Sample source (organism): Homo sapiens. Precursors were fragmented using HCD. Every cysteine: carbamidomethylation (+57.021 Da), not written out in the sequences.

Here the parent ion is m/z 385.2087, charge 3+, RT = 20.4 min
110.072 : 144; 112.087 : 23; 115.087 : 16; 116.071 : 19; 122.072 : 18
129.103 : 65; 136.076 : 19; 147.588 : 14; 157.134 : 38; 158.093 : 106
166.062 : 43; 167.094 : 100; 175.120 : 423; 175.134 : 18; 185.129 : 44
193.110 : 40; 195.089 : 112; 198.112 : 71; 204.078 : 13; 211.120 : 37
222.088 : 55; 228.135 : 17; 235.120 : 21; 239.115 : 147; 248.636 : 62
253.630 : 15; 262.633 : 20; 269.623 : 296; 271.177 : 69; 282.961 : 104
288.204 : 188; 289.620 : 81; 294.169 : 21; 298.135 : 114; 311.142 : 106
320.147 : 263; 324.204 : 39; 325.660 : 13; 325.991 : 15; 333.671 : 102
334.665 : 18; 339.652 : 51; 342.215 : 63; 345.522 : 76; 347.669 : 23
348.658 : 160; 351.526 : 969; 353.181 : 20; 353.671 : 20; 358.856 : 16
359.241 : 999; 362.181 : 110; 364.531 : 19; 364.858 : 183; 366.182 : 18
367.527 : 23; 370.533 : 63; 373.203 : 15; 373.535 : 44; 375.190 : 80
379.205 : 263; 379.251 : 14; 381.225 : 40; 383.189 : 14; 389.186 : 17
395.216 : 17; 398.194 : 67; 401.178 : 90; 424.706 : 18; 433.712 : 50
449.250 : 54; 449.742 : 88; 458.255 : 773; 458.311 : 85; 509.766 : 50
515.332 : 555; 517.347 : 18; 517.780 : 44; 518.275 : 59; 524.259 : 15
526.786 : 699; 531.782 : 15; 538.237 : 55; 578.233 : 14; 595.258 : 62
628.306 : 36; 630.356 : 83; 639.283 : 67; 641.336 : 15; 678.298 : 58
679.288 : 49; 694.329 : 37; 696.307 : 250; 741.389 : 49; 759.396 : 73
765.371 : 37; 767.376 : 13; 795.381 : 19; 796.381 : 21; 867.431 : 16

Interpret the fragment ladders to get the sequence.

Precursor m/z 385.2087 at 3+ works out to 1152.604 Da neutral mass.

y series, C-terminal end first, starting from the mass of water plus a proton (19.018):
y1 175.120: +156.102 = R
y2 288.204: +113.084 = L/I
y3 359.241: +71.037 = A
y4 458.311: +99.070 = V
y5 515.332: +57.021 = G
y6 630.356: +115.024 = D
y7 759.396: +129.040 = E
MH+ - last y ion: 394.22 = a gap (residues unknown)

b ladder, read from the N-terminal end, beginning with a proton (1.007):
b2 239.115: +238.108 = a gap that may be H + T (this step gives no order)
b3 395.216: +156.101 = R
b4 524.259: +129.043 = E
b5 639.283: +115.024 = D
b6 696.307: +57.024 = G
b7 795.381: +99.074 = V
From the end of the b ladder to the whole peptide (MH+, less water): 340.22 = a gap (residues unknown)

What the steps support is <gap 238.108>REDGVALR; they leave the rest open. L is written for L/I.

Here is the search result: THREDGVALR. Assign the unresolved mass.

238.108: TH, 238.107 by calculation
Whole peptide: calculated 1152.600 Da, measured 1152.604.

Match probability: 99%
Interpreted peaks: y3 (359.241); y9(3+) (351.526); y8(2+) (458.255); y9(2+) (526.786); y5 (515.332); y1 (175.120); b5(2+) (320.147); prec-H2O(3+) (379.205); b6 (696.307); y2 (288.204); b6(2+) (348.658); b2 (239.115); imm. H (110.072); b5-H2O(2+) (311.142); y1-NH3 (158.093); internal RED (401.178); y8-NH3(2+) (449.742); y4 (458.311); y6 (630.356); y7 (759.396); b3(2+) (198.112); y2-NH3 (271.177); b7(2+) (398.194); b5 (639.283); y3-NH3 (342.215); y9-NH3(2+) (518.275); b6-H2O (678.298); internal HRED (538.237); y8-H2O(2+) (449.250); b6-H2O(2+) (339.652); b8(2+) (433.712); b6-NH3 (679.288); y7-H2O (741.389); y9-H2O(2+) (517.780); internal AL (185.129); internal AL-CO (157.134); a2 (211.120); imm. R-NH3 (112.087); internal HR (294.169); b4(2+) (262.633); b7 (795.381); b8-H2O(2+) (424.706); internal GVA (228.135); b7-H2O(2+) (389.186); b3 (395.216); b4-H2O(2+) (253.630); b4 (524.259)